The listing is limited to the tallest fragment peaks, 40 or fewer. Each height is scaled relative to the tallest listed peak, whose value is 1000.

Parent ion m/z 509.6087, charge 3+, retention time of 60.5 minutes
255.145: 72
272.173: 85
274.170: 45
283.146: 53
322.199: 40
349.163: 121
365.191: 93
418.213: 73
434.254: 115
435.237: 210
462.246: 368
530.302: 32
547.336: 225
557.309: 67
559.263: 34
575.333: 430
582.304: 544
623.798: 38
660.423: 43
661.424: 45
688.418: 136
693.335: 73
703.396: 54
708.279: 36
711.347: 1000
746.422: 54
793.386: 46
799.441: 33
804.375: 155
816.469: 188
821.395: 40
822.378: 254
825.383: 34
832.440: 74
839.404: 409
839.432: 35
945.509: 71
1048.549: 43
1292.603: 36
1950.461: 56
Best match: IPHNILQEFYPR
Estimated confidence: 0.99
Other possibilities: none found
Modifications: none | Calculated monoisotopic mass: 1525.8041 Da | Backbone bonds with an ion: 7 of 11 | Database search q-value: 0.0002 | Neutral mass: 1525.804 Da
Annotation: 272.173 -> y2 | 435.237 -> y3 | 582.304 -> y4 | 711.347 -> y5 | 839.404 -> y6 | 462.246 -> b4 | 575.333 -> b5 | 688.418 -> b6 | 816.469 -> b7 | 945.509 -> b8 | 255.145 -> y2-NH3 | 418.213 -> y3-NH3 | 283.146 -> y4-NH3²⁺ | 693.335 -> y5-H2O | 821.395 -> y6-H2O | 822.378 -> y6-NH3 | 1048.549 -> y8-NH3 | 799.441 -> b7-NH3 | 434.254 -> a4 | 547.336 -> a5 | 660.423 -> a6 | 349.163 -> PHN internal | 365.191 -> HNI internal

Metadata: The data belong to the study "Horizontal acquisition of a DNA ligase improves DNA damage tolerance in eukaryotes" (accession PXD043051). Sample organism: Adineta vaga. Sample conditions: material: whole animal soluble protein extract. Protein cleavage by trypsin. Analysis was carried out on timsTOF Pro.